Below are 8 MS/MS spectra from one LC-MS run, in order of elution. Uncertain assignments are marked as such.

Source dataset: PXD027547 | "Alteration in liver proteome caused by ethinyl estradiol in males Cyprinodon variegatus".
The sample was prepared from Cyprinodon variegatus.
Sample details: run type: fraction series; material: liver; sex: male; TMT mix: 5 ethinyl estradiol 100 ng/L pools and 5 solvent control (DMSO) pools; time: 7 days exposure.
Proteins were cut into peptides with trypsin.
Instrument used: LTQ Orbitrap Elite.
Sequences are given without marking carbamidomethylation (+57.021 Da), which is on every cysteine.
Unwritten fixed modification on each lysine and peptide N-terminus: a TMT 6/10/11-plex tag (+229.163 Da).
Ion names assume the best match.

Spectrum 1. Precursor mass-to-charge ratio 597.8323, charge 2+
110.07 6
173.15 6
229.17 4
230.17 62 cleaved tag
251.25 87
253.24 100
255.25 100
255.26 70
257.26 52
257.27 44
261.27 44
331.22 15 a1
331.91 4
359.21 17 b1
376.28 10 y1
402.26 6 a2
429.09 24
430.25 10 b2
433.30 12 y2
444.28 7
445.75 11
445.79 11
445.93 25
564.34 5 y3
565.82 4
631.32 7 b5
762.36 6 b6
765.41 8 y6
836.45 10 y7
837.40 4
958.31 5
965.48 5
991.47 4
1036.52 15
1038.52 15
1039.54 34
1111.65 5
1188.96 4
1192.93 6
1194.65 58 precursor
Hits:
* EAGGSMGK (probable)
Molecular formula: C44[13C]8H89N11[15N]2O16S | Monoisotopic mass: 1193.6480 Da | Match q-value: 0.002

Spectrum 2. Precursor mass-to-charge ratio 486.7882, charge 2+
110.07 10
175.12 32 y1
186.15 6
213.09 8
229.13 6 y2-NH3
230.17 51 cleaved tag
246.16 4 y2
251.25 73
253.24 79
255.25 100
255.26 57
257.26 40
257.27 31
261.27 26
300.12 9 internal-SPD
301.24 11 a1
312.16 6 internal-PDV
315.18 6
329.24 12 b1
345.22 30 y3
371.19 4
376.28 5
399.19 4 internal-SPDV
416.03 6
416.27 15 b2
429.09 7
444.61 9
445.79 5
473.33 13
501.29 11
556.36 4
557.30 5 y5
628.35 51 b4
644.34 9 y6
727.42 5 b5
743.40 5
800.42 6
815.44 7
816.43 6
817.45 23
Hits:
* VSPDVAR (probable)
Molecular formula: C39[13C]4H74N11[15N]O13 | Monoisotopic mass: 971.5603 Da | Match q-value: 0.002 | Source protein: Catalase (A0A3Q2EEA2)

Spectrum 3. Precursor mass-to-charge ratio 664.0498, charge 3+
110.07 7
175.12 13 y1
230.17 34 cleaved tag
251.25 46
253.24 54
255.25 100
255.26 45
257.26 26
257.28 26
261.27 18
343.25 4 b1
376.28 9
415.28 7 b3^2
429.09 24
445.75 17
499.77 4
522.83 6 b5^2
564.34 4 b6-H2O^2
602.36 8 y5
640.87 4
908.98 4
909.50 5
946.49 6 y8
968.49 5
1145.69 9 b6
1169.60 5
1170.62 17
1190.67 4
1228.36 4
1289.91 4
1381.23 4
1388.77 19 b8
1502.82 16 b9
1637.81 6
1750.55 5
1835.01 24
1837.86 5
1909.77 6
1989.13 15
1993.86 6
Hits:
* LKESQTQDNITVR (probable)
Molecular formula: C79[13C]8H150N22[15N]2O28 | Monoisotopic mass: 1989.1260 Da | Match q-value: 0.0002 | Source protein: ATP-dependent helicase RENT1 (UPF1, A0A3Q2E2N2)

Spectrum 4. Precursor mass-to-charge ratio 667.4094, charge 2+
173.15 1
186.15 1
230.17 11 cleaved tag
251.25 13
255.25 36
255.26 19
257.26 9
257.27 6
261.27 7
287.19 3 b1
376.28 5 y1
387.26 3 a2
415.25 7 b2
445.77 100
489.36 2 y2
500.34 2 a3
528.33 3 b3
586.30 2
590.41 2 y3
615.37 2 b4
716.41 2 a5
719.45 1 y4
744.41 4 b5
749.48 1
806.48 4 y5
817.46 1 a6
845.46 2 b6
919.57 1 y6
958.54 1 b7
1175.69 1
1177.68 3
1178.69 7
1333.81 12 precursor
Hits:
* GQISETLK (confident)
Molecular formula: C53[13C]8H106N12[15N]2O18 | Monoisotopic mass: 1332.8019 Da | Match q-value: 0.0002

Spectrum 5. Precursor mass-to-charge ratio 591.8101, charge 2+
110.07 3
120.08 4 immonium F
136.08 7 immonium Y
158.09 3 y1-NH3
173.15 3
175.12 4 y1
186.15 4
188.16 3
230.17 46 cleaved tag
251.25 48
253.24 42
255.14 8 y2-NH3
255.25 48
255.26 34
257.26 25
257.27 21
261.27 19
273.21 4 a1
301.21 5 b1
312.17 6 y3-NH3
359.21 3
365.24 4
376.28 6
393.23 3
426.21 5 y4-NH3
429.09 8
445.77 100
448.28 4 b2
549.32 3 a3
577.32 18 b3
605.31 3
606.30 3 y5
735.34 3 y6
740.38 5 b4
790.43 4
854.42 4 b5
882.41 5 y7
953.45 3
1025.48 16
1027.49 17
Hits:
* AFEYNGPR (confident)
Molecular formula: C51[13C]4H80N13[15N]O15 | Monoisotopic mass: 1181.6032 Da | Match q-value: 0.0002 | Source protein: Protein disulfide-isomerase A4 (A0A3Q2CL01)

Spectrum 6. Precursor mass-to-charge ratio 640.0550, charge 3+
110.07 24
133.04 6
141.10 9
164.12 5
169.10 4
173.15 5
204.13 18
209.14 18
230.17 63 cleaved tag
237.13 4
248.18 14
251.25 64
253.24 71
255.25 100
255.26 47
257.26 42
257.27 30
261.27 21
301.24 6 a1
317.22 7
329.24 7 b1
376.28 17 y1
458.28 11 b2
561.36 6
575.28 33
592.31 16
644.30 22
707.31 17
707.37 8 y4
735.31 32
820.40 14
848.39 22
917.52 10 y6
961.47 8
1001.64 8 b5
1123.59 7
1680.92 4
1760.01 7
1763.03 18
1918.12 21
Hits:
* VEVSKPISEDK (probable)
Molecular formula: C77[13C]12H151N16[15N]3O26 | Monoisotopic mass: 1917.1391 Da | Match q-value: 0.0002 | Source protein: NADH:ubiquinone oxidoreductase subunit V3 (A0A3Q2CRY7)

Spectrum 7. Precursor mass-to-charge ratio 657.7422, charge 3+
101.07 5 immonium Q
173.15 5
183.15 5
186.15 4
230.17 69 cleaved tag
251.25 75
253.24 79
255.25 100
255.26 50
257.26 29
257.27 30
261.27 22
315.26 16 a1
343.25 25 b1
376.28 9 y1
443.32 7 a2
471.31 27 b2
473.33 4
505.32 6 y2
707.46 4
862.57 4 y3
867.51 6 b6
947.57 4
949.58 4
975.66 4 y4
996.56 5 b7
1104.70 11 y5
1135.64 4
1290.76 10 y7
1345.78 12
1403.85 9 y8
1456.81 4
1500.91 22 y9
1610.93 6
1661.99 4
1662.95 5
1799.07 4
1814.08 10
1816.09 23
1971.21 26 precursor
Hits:
* LQPLADEIKEK (confident)
Molecular formula: C81[13C]12H158N17[15N]3O25 | Monoisotopic mass: 1970.2021 Da | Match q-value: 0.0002 | Source protein: Apolipoprotein A-Ib (A0A3Q2D4Y7)

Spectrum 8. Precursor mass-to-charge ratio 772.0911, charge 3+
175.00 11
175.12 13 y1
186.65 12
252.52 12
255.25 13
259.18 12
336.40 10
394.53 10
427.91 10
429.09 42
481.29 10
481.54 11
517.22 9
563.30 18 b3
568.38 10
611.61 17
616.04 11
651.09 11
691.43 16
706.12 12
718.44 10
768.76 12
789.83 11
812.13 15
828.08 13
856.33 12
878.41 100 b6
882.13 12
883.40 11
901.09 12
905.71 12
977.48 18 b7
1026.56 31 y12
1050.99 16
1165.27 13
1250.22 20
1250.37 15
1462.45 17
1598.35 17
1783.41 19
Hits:
* FADEADVVIVGGGPAGLSAAIR (possible)